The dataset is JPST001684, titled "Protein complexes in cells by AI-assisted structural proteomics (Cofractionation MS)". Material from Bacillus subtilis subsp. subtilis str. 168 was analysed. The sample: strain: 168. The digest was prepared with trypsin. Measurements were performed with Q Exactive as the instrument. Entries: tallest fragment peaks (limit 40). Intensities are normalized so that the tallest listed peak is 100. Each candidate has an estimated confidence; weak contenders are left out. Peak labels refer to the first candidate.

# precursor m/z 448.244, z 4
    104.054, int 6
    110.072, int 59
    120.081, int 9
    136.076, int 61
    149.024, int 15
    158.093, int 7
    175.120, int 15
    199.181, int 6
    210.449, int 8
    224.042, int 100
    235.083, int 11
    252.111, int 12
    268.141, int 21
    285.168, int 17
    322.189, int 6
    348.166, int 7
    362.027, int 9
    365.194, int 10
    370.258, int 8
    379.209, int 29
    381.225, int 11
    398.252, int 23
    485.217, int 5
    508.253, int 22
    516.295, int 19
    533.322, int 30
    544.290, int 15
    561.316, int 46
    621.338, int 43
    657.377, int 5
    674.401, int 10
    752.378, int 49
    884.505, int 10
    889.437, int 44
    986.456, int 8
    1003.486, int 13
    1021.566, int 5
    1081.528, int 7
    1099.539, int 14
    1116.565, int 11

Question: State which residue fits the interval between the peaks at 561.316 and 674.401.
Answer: Observed difference: 113.085. Matching residue: leucine or isoleucine (L/I). Residue mass: 113.084.

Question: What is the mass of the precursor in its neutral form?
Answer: 1788.947 Da, calculated as (m/z − 1.00728) × 4.

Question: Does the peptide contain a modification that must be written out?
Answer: No, none to report.

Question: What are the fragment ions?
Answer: immonium M at 104.05 | immonium H at 110.07 | immonium F at 120.08 | immonium Y at 136.08 | y1-17 at 158.09 | y1 at 175.12 | NH internal at 252.11 | b2-17 at 268.14 | b2 at 285.17 | y2 at 322.19 | LNH internal at 365.19 | a3 at 370.26 | y3 at 379.21 | b3-17 at 381.23 | b3 at 398.25 | y4 at 508.25 | a4 at 533.32 | b4-17 at 544.29 | b4 at 561.32 | y5 at 621.34 | b5-17 at 657.38 | b5 at 674.40 | y6 at 752.38 | b7-17 at 884.51 | y7 at 889.44 | y8-17 at 986.46 | y8 at 1003.49 | b8-17 at 1021.57 | y9-17 at 1099.54 | y9 at 1116.57

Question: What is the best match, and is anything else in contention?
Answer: QRLYILNHMLEGFR (secure)

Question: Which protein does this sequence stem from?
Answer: Oligopeptidase PepF (pepF, O31605), residues 507 to 520.

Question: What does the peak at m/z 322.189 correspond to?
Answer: m/z 322.189 is identified as y2, representing the last 2 residues (FR), charge 1+.

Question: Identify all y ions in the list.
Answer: y1, y2, y3, y4, y5, y6, y7, y8 and y9.

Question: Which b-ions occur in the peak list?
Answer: b2, b3, b4 and b5.